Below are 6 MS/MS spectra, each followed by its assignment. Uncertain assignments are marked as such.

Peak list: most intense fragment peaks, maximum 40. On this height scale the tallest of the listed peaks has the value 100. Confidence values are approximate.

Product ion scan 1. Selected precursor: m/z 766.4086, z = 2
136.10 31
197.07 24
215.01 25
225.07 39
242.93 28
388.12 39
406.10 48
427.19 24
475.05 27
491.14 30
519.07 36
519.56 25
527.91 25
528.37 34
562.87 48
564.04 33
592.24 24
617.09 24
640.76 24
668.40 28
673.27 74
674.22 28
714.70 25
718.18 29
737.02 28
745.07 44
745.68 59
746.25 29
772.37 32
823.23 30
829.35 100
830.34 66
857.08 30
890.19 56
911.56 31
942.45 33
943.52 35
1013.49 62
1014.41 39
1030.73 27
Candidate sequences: unidentified
Neutral mass: 1530.803 Da

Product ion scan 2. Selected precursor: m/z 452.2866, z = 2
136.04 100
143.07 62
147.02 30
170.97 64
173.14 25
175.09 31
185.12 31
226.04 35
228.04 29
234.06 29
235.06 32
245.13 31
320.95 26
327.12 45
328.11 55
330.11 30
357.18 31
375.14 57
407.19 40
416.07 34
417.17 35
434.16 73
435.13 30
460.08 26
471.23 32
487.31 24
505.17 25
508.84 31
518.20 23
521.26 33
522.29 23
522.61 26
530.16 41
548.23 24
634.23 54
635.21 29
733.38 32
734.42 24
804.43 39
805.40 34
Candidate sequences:
  VAVLNFIK (prob. 95%)
Formula: C44H74N10O10
Explained intensity: 26%
Cleavages seen: 6 of 7
Neutral mass: 902.559 Da
Annotation:
b2	170.97
a2	143.07
y5	634.23
y3	407.19
y7	804.43
y4	521.26
y6	733.38
y1	147.02
y5 isotope	635.21

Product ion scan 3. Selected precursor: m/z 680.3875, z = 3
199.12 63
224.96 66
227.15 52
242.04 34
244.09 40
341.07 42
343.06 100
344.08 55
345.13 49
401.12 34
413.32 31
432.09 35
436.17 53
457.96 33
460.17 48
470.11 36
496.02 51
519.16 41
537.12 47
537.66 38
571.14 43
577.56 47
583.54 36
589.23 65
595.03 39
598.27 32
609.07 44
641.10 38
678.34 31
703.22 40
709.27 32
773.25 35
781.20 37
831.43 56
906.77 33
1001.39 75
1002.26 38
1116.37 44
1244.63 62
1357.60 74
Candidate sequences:
  IILDNLLKDWLLEDIGR (prob. 60%)
Neutral mass: 2038.141 Da
Annotation:
y8	1001.39
y11	1357.60
y5	589.23
a2	199.12
y10	1244.63
b2	227.15
y3	345.13
y4	460.17
y9	1116.37
y8 isotope	1002.26
y15++	906.77

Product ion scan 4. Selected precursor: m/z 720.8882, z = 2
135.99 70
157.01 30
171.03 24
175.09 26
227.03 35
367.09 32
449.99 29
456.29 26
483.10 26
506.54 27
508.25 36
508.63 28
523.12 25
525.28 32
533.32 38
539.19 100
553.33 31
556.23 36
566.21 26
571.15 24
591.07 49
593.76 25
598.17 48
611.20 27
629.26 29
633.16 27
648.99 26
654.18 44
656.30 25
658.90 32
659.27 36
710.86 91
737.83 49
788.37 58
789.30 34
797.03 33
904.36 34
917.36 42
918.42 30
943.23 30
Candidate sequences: none found
Neutral mass: 1439.762 Da

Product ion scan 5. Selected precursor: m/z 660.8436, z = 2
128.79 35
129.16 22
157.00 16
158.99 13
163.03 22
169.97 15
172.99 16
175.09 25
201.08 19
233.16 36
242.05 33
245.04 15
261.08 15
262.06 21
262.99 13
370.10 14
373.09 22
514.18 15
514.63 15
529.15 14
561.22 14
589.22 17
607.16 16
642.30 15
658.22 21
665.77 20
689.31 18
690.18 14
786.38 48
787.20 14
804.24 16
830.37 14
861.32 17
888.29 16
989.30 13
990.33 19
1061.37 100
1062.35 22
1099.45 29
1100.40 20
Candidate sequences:
  LQKPFQSESLSG (prob. 35%)
Neutral mass: 1319.673 Da
Annotation:
b2	242.05
y2	163.03
y7-H2O	689.31
y6-H2O	561.22
b3	370.10

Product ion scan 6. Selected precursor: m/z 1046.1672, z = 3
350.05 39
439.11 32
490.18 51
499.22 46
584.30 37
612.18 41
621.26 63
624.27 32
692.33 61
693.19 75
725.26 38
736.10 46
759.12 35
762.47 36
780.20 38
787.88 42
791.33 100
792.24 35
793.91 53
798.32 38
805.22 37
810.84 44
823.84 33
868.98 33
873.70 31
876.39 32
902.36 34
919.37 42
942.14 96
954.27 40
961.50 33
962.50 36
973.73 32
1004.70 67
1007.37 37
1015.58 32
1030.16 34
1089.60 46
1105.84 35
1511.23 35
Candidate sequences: unknown
Neutral mass: 3135.480 Da

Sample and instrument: Sample source (organism): Trichodesmium erythraeum IMS101. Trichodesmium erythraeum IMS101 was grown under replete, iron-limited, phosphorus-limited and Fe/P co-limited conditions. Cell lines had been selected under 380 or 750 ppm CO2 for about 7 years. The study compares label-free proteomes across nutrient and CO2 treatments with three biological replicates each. The sample: strain: IMS101. The proteins underwent trypsin digestion. Instrument = Orbitrap Fusion. The fragment scans are low resolution (about ±0.5 m/z).